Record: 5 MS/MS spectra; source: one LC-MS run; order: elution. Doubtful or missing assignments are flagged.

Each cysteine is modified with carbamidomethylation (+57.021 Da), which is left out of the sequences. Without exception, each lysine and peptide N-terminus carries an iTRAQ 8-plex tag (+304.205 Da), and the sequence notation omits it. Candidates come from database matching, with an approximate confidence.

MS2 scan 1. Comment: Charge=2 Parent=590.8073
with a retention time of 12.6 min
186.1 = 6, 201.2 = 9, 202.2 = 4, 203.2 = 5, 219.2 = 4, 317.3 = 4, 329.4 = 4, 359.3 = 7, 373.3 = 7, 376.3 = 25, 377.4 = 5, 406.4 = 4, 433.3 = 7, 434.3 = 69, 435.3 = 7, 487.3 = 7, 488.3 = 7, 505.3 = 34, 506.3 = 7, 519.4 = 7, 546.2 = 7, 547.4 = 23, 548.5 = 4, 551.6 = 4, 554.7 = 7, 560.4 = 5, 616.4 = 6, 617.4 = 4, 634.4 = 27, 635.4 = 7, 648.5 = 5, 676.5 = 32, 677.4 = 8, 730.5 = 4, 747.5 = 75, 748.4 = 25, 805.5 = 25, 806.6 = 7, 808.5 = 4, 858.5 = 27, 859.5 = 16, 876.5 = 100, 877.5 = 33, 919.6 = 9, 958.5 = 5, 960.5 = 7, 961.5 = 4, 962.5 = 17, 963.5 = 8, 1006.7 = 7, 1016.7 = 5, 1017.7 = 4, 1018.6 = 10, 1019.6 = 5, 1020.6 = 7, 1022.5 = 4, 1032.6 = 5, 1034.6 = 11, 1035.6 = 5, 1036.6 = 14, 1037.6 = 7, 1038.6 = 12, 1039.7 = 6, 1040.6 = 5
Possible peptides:
  EIEENSR [0.99]
Calculated monoisotopic mass: 1179.6038 Da; Bond coverage: 6 of 6; Protein match: Pyridoxal-dependent decarboxylase domain-containing protein 1 (Pdxdc1, A0A1W2Q6L1)
Interpreted peaks:
186.1 = 6 [none], 201.2 = 9 [none], 202.2 = 4 [none], 203.2 = 5 [none], 219.2 = 4 [none], 317.3 = 4 [none], 329.4 = 4 [none], 359.3 = 7 [y3-17], 373.3 = 7 [none], 376.3 = 25 [y3], 377.4 = 5 [y3 isotope], 406.4 = 4 [a1], 433.3 = 7 [none], 434.3 = 69 [b1], 435.3 = 7 [b1 isotope], 487.3 = 7 [y4-18], 488.3 = 7 [none], 505.3 = 34 [y4], 506.3 = 7 [y4 isotope], 519.4 = 7 [a2], 546.2 = 7 [none], 547.4 = 23 [b2], 548.5 = 4 [b2 isotope], 551.6 = 4 [none], 554.7 = 7 [none], 560.4 = 5 [none], 616.4 = 6 [y5-18], 617.4 = 4 [none], 634.4 = 27 [y5], 635.4 = 7 [y5 isotope], 648.5 = 5 [a3], 676.5 = 32 [b3], 677.4 = 8 [b3 isotope], 730.5 = 4 [y6-17], 747.5 = 75 [y6], 748.4 = 25 [y6 isotope], 805.5 = 25 [b4], 806.6 = 7 [b4 isotope], 808.5 = 4 [none], 858.5 = 27 [none], 859.5 = 16 [none], 876.5 = 100 [none], 877.5 = 33 [none], 919.6 = 9 [b5], 958.5 = 5 [none], 960.5 = 7 [none], 961.5 = 4 [none], 962.5 = 17 [none], 963.5 = 8 [none], 1006.7 = 7 [b6], 1016.7 = 5 [none], 1017.7 = 4 [none], 1018.6 = 10 [none], 1019.6 = 5 [none], 1020.6 = 7 [none], 1022.5 = 4 [none], 1032.6 = 5 [none], 1034.6 = 11 [none], 1035.6 = 5 [none], 1036.6 = 14 [none], 1037.6 = 7 [none], 1038.6 = 12 [none], 1039.7 = 6 [none], 1040.6 = 5 [none]

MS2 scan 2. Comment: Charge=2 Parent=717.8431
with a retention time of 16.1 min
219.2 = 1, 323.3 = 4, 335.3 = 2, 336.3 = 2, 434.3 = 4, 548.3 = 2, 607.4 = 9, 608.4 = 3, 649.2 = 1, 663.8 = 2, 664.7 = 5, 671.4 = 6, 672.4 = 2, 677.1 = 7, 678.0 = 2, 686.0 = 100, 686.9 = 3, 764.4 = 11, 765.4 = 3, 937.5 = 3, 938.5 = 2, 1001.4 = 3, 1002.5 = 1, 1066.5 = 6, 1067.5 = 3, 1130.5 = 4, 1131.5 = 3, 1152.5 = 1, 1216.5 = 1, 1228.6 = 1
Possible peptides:
  ENTDM[+15.9949]TTFR [0.90]
Calculated monoisotopic mass: 1433.6763 Da; Bond coverage: 3 of 8; Protein match: GH3 domain containing (Ghdc, D3ZX06)
Interpreted peaks:
219.2 = 1 [none], 323.3 = 4 [none], 335.3 = 2 [none], 336.3 = 2 [none], 434.3 = 4 [b1], 548.3 = 2 [b2], 607.4 = 9 [none], 608.4 = 3 [none], 649.2 = 1 [none], 663.8 = 2 [none], 664.7 = 5 [none], 671.4 = 6 [y5], 672.4 = 2 [y5 isotope], 677.1 = 7 [none], 678.0 = 2 [none], 686.0 = 100 [none], 686.9 = 3 [none], 764.4 = 11 [b4], 765.4 = 3 [b4 isotope], 937.5 = 3 [none], 938.5 = 2 [none], 1001.4 = 3 [y8], 1002.5 = 1 [y8 isotope], 1066.5 = 6 [none], 1067.5 = 3 [none], 1130.5 = 4 [none], 1131.5 = 3 [none], 1152.5 = 1 [none], 1216.5 = 1 [none], 1228.6 = 1 [none]

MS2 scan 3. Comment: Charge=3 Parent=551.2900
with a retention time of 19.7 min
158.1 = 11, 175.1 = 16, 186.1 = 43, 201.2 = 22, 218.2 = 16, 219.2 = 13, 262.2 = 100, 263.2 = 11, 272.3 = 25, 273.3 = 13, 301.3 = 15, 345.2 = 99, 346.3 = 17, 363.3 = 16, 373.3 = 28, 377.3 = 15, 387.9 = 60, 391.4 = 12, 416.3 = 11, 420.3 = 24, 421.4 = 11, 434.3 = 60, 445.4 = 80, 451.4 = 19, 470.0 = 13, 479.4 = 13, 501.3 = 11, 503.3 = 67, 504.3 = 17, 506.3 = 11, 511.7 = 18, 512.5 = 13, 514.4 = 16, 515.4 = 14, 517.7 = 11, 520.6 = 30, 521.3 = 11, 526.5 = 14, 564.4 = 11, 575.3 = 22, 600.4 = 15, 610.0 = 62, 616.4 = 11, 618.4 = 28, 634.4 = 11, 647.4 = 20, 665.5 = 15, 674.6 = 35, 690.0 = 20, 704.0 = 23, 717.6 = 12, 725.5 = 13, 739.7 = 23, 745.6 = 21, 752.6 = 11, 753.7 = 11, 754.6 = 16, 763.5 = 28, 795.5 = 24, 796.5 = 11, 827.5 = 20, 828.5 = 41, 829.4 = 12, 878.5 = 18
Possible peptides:
  ELSEDRDSGIAR [0.99]
Calculated monoisotopic mass: 1650.8480 Da; Bond coverage: 10 of 11
Interpreted peaks:
158.1 = 11 [y1-17], 175.1 = 16 [y1], 186.1 = 43 [none], 201.2 = 22 [none], 218.2 = 16 [none], 219.2 = 13 [none], 262.2 = 100 [none], 263.2 = 11 [none], 272.3 = 25 [none], 273.3 = 13 [none], 301.3 = 15 [none], 345.2 = 99 [none], 346.3 = 17 [none], 363.3 = 16 [none], 373.3 = 28 [none], 377.3 = 15 [none], 387.9 = 60 [y7(2+)], 391.4 = 12 [none], 416.3 = 11 [y4], 420.3 = 24 [none], 421.4 = 11 [none], 434.3 = 60 [b1], 445.4 = 80 [y8(2+)], 451.4 = 19 [none], 470.0 = 13 [none], 479.4 = 13 [none], 501.3 = 11 [none], 503.3 = 67 [y5], 504.3 = 17 [y5 isotope], 506.3 = 11 [none], 511.7 = 18 [none], 512.5 = 13 [none], 514.4 = 16 [none], 515.4 = 14 [none], 517.7 = 11 [none], 520.6 = 30 [none], 521.3 = 11 [none], 526.5 = 14 [none], 564.4 = 11 [none], 575.3 = 22 [b7(2+)], 600.4 = 15 [none], 610.0 = 62 [y11(2+)], 616.4 = 11 [b3-18], 618.4 = 28 [y6], 634.4 = 11 [b3], 647.4 = 20 [b9(2+)], 665.5 = 15 [none], 674.6 = 35 [none], 690.0 = 20 [none], 704.0 = 23 [b10(2+)], 717.6 = 12 [none], 725.5 = 13 [none], 739.7 = 23 [b11(2+)], 745.6 = 21 [none], 752.6 = 11 [none], 753.7 = 11 [none], 754.6 = 16 [none], 763.5 = 28 [b4], 795.5 = 24 [none], 796.5 = 11 [none], 827.5 = 20 [none], 828.5 = 41 [none], 829.4 = 12 [none], 878.5 = 18 [b5]

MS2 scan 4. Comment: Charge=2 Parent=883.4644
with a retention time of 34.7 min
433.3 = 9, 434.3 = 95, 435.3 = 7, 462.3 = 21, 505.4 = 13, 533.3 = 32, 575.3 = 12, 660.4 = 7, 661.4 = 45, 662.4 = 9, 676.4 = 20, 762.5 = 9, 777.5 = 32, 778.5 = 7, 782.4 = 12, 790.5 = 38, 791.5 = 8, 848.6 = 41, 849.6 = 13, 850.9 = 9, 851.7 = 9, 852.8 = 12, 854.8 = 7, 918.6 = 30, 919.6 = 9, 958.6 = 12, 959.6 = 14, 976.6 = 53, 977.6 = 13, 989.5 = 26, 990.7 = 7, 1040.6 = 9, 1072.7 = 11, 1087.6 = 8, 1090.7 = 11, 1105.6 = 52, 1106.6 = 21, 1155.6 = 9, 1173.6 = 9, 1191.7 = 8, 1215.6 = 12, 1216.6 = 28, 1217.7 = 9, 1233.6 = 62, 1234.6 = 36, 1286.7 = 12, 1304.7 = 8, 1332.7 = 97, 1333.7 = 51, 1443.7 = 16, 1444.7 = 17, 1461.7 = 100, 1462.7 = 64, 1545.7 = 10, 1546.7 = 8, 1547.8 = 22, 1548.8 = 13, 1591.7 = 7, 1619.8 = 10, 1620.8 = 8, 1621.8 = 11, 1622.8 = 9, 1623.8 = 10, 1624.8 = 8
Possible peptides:
  EVQEQATTLGTER [0.99]
Calculated monoisotopic mass: 1764.9161 Da; Bond coverage: 10 of 12; Protein match: Kinesin-like protein KIFC1 (Kifc1, Q5XI63)
Interpreted peaks:
433.3 = 9 [none], 434.3 = 95 [b1], 435.3 = 7 [b1 isotope], 462.3 = 21 [y4], 505.4 = 13 [a2], 533.3 = 32 [b2], 575.3 = 12 [y5], 660.4 = 7 [none], 661.4 = 45 [b3], 662.4 = 9 [b3 isotope], 676.4 = 20 [y6], 762.5 = 9 [a4], 777.5 = 32 [y7], 778.5 = 7 [y7 isotope], 782.4 = 12 [none], 790.5 = 38 [b4], 791.5 = 8 [b4 isotope], 848.6 = 41 [y8], 849.6 = 13 [y8 isotope], 850.9 = 9 [none], 851.7 = 9 [none], 852.8 = 12 [none], 854.8 = 7 [none], 918.6 = 30 [b5], 919.6 = 9 [b5 isotope], 958.6 = 12 [y9-18], 959.6 = 14 [none], 976.6 = 53 [y9], 977.6 = 13 [y9 isotope], 989.5 = 26 [b6], 990.7 = 7 [b6 isotope], 1040.6 = 9 [none], 1072.7 = 11 [b7-18], 1087.6 = 8 [y10-18], 1090.7 = 11 [b7], 1105.6 = 52 [y10], 1106.6 = 21 [y10 isotope], 1155.6 = 9 [none], 1173.6 = 9 [b8-18], 1191.7 = 8 [b8], 1215.6 = 12 [y11-18], 1216.6 = 28 [y11-17], 1217.7 = 9 [y11-17 isotope], 1233.6 = 62 [y11], 1234.6 = 36 [y11 isotope], 1286.7 = 12 [b9-18], 1304.7 = 8 [b9], 1332.7 = 97 [y12], 1333.7 = 51 [y12 isotope], 1443.7 = 16 [none], 1444.7 = 17 [none], 1461.7 = 100 [none], 1462.7 = 64 [none], 1545.7 = 10 [none], 1546.7 = 8 [none], 1547.8 = 22 [none], 1548.8 = 13 [none], 1591.7 = 7 [b12], 1619.8 = 10 [none], 1620.8 = 8 [none], 1621.8 = 11 [none], 1622.8 = 9 [none], 1623.8 = 10 [none], 1624.8 = 8 [none]

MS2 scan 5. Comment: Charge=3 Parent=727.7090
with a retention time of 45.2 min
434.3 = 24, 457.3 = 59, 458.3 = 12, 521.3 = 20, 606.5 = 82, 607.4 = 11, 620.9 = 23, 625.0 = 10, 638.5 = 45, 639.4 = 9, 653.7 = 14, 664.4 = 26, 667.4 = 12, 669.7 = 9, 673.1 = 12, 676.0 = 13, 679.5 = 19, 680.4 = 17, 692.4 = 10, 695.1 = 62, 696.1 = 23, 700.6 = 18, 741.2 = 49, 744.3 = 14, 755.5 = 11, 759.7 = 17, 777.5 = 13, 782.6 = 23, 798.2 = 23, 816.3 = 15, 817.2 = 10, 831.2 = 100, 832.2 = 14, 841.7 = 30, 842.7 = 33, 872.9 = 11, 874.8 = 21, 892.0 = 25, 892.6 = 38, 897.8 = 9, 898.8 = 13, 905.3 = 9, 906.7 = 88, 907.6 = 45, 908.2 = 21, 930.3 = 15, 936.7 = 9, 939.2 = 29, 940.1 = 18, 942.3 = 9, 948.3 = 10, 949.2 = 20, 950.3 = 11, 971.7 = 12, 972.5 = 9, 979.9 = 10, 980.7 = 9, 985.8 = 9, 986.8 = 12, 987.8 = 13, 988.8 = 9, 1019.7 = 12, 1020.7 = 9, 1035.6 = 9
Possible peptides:
  ETELELREQLDM[+15.9949]AGAR [0.80]
Interpreted peaks:
434.3 = 24 [b1], 457.3 = 59 [none], 458.3 = 12 [none], 521.3 = 20 [y5], 606.5 = 82 [none], 607.4 = 11 [none], 620.9 = 23 [none], 625.0 = 10 [none], 638.5 = 45 [y11(2+)], 639.4 = 9 [none], 653.7 = 14 [none], 664.4 = 26 [b3], 667.4 = 12 [none], 669.7 = 9 [none], 673.1 = 12 [none], 676.0 = 13 [none], 679.5 = 19 [none], 680.4 = 17 [none], 692.4 = 10 [none], 695.1 = 62 [none], 696.1 = 23 [none], 700.6 = 18 [none], 741.2 = 49 [none], 744.3 = 14 [none], 755.5 = 11 [none], 759.7 = 17 [y13(2+)], 777.5 = 13 [b4], 782.6 = 23 [none], 798.2 = 23 [none], 816.3 = 15 [none], 817.2 = 10 [none], 831.2 = 100 [b11(2+)], 832.2 = 14 [none], 841.7 = 30 [none], 842.7 = 33 [none], 872.9 = 11 [none], 874.8 = 21 [y15(2+)], 892.0 = 25 [none], 892.6 = 38 [none], 897.8 = 9 [none], 898.8 = 13 [none], 905.3 = 9 [none], 906.7 = 88 [b5], 907.6 = 45 [b5 isotope], 908.2 = 21 [none], 930.3 = 15 [none], 936.7 = 9 [none], 939.2 = 29 [none], 940.1 = 18 [none], 942.3 = 9 [none], 948.3 = 10 [none], 949.2 = 20 [none], 950.3 = 11 [none], 971.7 = 12 [none], 972.5 = 9 [none], 979.9 = 10 [none], 980.7 = 9 [none], 985.8 = 9 [none], 986.8 = 12 [none], 987.8 = 13 [none], 988.8 = 9 [none], 1019.7 = 12 [b6], 1020.7 = 9 [b6 isotope], 1035.6 = 9 [none]

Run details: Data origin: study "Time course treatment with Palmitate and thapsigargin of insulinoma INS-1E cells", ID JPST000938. Taxonomy: Rattus rattus. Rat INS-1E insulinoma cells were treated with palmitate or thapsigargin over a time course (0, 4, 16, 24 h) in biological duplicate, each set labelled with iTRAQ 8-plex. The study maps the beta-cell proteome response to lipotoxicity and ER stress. Experimental condition: material: INS-1E insulinoma cells; strain: INS-1E. Proteolysis was carried out with trypsin. These are CID spectra acquired on LTQ Orbitrap Velos. MS2 resolution: low (0.5 m/z tolerance).